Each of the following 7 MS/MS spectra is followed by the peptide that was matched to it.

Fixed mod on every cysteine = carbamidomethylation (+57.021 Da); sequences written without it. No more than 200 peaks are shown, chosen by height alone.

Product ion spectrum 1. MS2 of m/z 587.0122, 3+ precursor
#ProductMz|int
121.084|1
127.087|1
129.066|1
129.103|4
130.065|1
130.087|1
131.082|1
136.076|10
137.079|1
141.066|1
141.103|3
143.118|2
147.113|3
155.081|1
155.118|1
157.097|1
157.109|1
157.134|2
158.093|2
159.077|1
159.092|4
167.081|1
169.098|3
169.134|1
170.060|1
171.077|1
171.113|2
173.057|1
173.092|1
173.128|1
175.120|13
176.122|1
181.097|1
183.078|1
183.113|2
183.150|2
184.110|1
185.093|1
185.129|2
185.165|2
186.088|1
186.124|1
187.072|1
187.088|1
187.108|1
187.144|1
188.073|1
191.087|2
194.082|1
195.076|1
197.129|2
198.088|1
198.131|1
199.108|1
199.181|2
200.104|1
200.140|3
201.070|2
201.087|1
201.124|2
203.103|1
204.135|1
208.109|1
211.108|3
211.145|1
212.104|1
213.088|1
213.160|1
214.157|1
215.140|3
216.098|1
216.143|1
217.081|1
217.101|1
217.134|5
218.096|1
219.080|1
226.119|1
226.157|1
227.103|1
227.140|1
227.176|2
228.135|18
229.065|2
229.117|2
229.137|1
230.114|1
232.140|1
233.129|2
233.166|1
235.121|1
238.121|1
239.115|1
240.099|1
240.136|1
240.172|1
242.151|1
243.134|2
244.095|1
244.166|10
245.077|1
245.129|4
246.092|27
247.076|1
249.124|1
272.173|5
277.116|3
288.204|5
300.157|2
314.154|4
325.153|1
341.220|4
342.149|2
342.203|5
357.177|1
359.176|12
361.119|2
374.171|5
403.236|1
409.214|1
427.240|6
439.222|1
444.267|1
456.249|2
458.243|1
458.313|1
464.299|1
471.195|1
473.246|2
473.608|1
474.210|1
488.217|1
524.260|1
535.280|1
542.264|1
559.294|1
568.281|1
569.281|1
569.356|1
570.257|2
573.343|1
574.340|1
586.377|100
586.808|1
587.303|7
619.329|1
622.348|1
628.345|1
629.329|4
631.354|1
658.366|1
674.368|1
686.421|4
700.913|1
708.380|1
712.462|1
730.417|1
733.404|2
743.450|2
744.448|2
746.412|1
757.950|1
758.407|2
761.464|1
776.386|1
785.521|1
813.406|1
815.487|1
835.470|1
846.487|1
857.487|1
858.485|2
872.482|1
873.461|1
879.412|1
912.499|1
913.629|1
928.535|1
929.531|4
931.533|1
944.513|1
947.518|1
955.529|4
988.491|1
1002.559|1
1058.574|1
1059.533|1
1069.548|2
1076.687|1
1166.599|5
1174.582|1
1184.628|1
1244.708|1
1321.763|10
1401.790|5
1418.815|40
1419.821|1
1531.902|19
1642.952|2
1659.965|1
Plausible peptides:
1. VQLPPLRPGDLIGVER	firm
Modifications: none
Theoretical neutral mass: 1758.0152 Da
Protein: L-glutamyl-[BtrI acyl-carrier protein] decarboxylase (btrK1, A0ABY3Z2N5)
Location: 356-371
Annotated peaks: 157.109 is y1-H2O, 158.093 is y1-NH3, 175.120 is y1, 176.122 is y1 isotope, 200.140 is a2, 211.108 is b2-NH3, 228.135 is b2, 229.137 is b2 isotope, 341.220 is b3, 342.203 is int. DLI, 403.236 is y3, 464.299 is int. PPLR, 473.608 is y13(3+), 573.343 is y5, 686.421 is y6, 700.913 is y13-H2O(2+), 955.529 is y9, 1321.763 is y12, 1401.790 is y13-NH3, 1418.815 is y13, 1419.821 is y13 isotope, 1531.902 is y14, 1659.965 is y15

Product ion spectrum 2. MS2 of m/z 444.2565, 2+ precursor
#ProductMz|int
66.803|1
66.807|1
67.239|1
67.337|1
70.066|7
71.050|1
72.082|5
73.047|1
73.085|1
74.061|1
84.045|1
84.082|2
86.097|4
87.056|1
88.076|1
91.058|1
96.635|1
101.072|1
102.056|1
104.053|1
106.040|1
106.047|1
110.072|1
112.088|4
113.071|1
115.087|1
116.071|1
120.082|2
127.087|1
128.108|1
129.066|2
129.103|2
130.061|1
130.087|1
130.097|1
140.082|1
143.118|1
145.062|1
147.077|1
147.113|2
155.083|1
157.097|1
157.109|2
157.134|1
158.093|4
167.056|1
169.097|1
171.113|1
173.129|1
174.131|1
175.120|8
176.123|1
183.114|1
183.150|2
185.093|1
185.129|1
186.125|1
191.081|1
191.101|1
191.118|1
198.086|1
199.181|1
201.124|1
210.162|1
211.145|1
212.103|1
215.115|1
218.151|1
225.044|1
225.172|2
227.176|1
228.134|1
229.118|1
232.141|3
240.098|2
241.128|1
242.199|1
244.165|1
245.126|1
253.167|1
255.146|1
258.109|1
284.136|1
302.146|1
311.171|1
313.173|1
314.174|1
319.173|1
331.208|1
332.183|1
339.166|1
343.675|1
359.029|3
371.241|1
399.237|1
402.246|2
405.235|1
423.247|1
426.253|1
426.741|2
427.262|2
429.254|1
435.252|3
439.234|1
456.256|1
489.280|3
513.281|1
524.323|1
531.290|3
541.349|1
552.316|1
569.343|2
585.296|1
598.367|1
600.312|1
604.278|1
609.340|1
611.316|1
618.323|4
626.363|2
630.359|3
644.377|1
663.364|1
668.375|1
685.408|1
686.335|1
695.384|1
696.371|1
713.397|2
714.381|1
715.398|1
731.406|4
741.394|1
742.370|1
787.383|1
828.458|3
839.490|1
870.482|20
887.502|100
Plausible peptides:
1. RIEGLGSR	firm
Modifications: none
Theoretical neutral mass: 886.4985 Da
Protein: Peptidyl-prolyl cis-trans isomerase (ppiA, A0ABY3Z806)
Location: 140-147
Annotated peaks: 84.045 is imm(E-H2O), 86.097 is imm(L/I), 102.056 is imm(E), 112.088 is imm(R-NH3), 157.109 is y1-H2O, 158.093 is y1-NH3, 175.120 is y1, 176.123 is y1 isotope, 242.199 is a2, 245.126 is y2-NH3, 253.167 is b2-NH3, 302.146 is y3-NH3, 319.173 is y3, 371.241 is a3, 399.237 is b3, 435.252 is precursor-H2O(2+), 439.234 is b4-NH3, 456.256 is b4, 489.280 is y5, 541.349 is a5, 552.316 is b5-NH3, 569.343 is b5, 598.367 is a6, 600.312 is y6-H2O, 609.340 is b6-NH3, 618.323 is y6, 626.363 is b6, 695.384 is b7-H2O, 696.371 is b7-NH3, 713.397 is b7, 714.381 is y7-NH3, 731.406 is y7

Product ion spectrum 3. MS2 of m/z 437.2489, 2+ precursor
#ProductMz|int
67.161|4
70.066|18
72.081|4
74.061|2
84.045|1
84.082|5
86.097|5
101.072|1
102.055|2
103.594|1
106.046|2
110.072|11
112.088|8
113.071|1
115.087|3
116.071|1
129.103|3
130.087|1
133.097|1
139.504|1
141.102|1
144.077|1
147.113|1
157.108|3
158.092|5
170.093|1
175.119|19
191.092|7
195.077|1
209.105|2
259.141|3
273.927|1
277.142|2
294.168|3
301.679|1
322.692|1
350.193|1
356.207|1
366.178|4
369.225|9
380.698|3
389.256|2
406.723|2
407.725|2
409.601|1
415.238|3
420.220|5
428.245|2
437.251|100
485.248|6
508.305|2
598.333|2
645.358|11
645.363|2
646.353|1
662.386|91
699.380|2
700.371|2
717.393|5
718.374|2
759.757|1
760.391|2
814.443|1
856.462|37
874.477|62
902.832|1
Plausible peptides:
1. RAQEITR	firm
Modifications: none
Theoretical neutral mass: 872.4828 Da
Protein: Redox sensor histidine kinase response regulator DevS (devS2, A0ABY3ZBT6)
Location: 231-237
Annotated peaks: 74.061 is imm(T), 84.045 is imm(E-H2O), 86.097 is imm(L/I), 101.072 is imm(Q), 102.055 is imm(E), 112.088 is imm(R-NH3), 157.108 is y1-H2O, 158.092 is y1-NH3, 175.119 is y1, 259.141 is y2-NH3, 350.193 is b6(2+), 356.207 is b3, 389.256 is y3, 428.245 is precursor-H2O(2+), 437.251 is precursor(2+), 485.248 is b4, 598.333 is b5, 646.353 is y5, 699.380 is b6, 700.371 is y6-NH3, 717.393 is y6

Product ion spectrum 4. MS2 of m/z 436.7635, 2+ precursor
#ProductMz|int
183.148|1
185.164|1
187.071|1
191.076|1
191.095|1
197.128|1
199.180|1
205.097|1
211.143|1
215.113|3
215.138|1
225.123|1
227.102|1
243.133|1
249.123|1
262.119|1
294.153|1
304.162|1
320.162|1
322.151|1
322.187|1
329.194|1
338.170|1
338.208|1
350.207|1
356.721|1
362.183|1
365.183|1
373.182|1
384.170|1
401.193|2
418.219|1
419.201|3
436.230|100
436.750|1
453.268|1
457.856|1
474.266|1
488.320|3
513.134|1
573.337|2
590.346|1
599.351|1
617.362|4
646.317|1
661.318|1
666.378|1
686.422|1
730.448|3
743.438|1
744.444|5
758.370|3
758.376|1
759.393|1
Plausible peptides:
1. AALETLVR	firm
Modifications: none
Theoretical neutral mass: 871.5127 Da
Protein: Enoyl-[acyl-carrier-protein] reductase (NADPH) FabL (fabL1, A0ABY3YTR7)
Location: 166-173
Annotated peaks: 356.721 is y6-H2O(2+), 488.320 is y4, 599.351 is b6, 617.362 is y5, 730.448 is y6

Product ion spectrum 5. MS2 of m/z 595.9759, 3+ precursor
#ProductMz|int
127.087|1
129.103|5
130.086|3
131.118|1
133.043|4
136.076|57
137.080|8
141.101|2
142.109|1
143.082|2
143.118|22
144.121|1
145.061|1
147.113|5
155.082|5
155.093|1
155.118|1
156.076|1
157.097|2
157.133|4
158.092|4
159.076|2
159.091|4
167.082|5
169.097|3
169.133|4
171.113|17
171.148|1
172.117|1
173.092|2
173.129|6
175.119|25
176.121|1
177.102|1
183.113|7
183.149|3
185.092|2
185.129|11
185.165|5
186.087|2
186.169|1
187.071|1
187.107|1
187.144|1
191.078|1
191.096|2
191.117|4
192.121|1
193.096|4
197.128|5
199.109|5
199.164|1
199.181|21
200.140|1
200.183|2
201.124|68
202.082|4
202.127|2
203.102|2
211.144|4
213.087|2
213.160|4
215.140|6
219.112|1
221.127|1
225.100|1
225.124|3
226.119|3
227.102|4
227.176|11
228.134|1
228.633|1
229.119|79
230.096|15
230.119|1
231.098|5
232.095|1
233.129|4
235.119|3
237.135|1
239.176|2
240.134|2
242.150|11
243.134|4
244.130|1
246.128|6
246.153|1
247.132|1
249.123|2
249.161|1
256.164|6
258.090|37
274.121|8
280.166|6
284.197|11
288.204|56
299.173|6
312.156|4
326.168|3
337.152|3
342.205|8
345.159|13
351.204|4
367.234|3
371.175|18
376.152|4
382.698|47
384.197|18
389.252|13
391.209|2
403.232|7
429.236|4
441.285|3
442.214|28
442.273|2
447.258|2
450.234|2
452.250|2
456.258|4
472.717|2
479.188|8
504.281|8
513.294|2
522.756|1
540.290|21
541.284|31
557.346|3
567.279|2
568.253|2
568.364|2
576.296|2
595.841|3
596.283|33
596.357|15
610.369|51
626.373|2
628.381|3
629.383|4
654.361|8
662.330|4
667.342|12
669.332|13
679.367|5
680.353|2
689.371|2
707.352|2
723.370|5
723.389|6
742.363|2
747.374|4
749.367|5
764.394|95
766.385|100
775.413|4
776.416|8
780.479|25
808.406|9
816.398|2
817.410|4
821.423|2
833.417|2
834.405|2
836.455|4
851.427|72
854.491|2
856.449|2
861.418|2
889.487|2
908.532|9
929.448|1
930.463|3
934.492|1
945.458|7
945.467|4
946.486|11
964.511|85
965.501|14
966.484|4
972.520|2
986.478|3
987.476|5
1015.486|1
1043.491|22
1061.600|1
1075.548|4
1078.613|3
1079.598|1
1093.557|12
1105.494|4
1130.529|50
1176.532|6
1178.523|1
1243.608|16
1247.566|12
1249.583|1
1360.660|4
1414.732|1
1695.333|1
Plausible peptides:
1. AVAALLAACHELPYMR	good
Modifications: only the fixed ones
Theoretical neutral mass: 1784.9066 Da
Protein: tRNA pseudouridine synthase D (truD, A0ABY3ZDG3)
Location: 266-281
Annotated peaks: 133.043 is imm(C(cam)), 136.076 is imm(Y), 137.080 is imm(Y) isotope, 143.118 is a2, 144.121 is a2 isotope, 158.092 is y1-NH3, 171.113 is b2, 172.117 is b2 isotope, 175.119 is y1, 176.121 is y1 isotope, 235.119 is y3(2+), 242.150 is b3, 662.330 is y5-NH3, 679.367 is y5, 808.406 is y6, 945.458 is y7, 1105.494 is y8, 1176.532 is y9, 1247.566 is y10, 1360.660 is y11

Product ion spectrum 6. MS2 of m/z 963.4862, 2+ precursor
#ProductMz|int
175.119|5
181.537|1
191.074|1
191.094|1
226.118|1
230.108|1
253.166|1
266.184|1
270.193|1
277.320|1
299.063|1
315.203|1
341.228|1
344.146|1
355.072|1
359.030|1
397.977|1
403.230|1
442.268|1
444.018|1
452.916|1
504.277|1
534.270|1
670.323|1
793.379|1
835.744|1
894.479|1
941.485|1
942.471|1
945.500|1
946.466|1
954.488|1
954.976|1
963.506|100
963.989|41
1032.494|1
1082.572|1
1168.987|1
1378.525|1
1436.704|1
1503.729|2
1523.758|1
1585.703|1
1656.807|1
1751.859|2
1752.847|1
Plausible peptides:
1. LRAPQQAETSPQSELDR	good
Modifications: none
Theoretical neutral mass: 1924.9603 Da
Protein: Transcriptional regulatory protein DevR (DosR) (devR2, A0ABY3Z3G9)
Location: 161-177
Annotated peaks: 175.119 is y1, 226.118 is int. PQ, 253.166 is b2-NH3, 270.193 is b2, 341.228 is b3, 403.230 is y3, 793.379 is y14(2+), 894.479 is b8, 954.488 is precursor-H2O(2+), 954.976 is precursor-NH3(2+), 1032.494 is y9, 1082.572 is b10, 1523.758 is b14, 1656.807 is y15, 1751.859 is b16, 1752.847 is b16 isotope

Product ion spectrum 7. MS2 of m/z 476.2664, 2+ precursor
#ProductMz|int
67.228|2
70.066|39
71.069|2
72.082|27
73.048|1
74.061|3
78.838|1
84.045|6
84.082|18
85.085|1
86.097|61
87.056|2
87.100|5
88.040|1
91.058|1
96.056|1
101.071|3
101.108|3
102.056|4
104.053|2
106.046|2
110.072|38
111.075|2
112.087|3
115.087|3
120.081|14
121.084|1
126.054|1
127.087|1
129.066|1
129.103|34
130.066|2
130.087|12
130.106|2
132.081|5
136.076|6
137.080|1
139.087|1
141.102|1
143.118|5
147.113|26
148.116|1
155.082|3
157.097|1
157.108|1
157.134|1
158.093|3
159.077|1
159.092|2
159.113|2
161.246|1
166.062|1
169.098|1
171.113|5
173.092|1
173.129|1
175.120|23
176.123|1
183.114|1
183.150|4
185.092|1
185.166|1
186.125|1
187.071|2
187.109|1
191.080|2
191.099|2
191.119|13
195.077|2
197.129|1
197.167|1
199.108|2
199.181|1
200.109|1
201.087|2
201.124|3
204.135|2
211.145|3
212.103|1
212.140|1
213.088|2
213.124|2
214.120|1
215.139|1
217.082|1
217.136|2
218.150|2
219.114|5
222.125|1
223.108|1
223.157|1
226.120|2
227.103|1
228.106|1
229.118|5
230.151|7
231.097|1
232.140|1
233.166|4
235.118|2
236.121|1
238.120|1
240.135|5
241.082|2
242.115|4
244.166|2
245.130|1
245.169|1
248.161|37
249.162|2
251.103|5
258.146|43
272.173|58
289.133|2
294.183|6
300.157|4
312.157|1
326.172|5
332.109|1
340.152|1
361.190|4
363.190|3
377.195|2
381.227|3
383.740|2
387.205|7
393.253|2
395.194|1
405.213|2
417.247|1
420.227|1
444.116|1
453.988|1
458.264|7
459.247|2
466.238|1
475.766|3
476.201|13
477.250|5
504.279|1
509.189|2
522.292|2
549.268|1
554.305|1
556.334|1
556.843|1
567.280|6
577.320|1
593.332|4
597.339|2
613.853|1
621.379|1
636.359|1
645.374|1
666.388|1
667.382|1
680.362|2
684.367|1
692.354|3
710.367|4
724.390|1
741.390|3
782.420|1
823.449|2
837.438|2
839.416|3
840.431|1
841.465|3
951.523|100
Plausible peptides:
1. LPGSPLDPR	good
Modifications: none
Theoretical neutral mass: 950.5185 Da
Protein: ABC-2 family transporter protein (SRIMR7_32620, A0ABY3ZAV4)
Location: 84-92
Annotated peaks: 70.066 is imm(P), 71.069 is imm(P) isotope, 86.097 is imm(L/I), 87.100 is imm(L/I) isotope, 88.040 is imm(D), 112.087 is imm(R-NH3), 157.108 is y1-H2O, 158.093 is y1-NH3, 175.120 is y1, 176.123 is y1 isotope, 183.150 is a2, 211.145 is b2, 242.115 is int. PGS, 272.173 is y2, 326.172 is int. PLD, 387.205 is y3, 567.280 is int. PGSPLD, 597.339 is y5, 680.362 is b7, 684.367 is y6, 741.390 is y7, 951.523 is precursor

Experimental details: This one is from Streptomyces rimosus subsp. rimosus. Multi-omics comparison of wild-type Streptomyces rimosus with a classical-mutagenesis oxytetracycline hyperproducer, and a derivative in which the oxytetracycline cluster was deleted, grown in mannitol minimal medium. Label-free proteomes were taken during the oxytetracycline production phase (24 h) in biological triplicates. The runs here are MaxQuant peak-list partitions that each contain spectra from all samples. Proteins were digested with trypsin. MS used: Q Exactive HF. The peak lists were processed by MaxQuant, which moves fragments of known charge to their 1+ m/z.